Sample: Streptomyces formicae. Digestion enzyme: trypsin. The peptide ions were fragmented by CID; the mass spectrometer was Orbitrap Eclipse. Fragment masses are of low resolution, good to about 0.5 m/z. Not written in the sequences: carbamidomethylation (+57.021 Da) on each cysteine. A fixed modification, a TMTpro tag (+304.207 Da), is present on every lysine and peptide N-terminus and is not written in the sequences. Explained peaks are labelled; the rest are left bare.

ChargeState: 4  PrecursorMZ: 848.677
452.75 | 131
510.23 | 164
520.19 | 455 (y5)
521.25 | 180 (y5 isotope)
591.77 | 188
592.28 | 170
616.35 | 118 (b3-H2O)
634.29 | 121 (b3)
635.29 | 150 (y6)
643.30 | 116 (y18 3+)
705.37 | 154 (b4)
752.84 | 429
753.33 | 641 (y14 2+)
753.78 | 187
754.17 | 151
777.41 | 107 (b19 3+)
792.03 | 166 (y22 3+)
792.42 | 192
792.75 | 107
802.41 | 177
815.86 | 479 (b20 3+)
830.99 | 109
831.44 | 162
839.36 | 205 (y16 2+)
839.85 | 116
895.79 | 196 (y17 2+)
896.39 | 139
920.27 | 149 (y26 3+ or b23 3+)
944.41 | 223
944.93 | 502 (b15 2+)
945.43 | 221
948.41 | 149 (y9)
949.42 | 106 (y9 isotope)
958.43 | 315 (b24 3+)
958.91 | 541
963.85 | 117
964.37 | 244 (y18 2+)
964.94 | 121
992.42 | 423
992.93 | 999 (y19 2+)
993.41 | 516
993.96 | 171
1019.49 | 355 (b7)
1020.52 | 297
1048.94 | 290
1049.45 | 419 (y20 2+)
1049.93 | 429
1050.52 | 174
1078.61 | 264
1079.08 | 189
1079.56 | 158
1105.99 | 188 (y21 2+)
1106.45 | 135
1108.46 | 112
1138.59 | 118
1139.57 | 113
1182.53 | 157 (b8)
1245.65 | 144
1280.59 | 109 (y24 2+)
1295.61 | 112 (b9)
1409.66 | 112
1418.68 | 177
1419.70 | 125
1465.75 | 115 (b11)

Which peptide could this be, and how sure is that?
LESAQADYLLGHLGDIGRDDTLVDAGCGR (99%)

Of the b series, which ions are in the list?
b3, b4, b7, b8, b9, b11, b15, b19, b20 and b24.

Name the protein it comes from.
Geranyl diphosphate 2-C-methyltransferase (KY5_0685, A0A291Q2F3), residues 85 to 113.

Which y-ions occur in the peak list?
y5, y6, y9, y14, y16, y17, y18, y19, y20, y21, y22 and y24.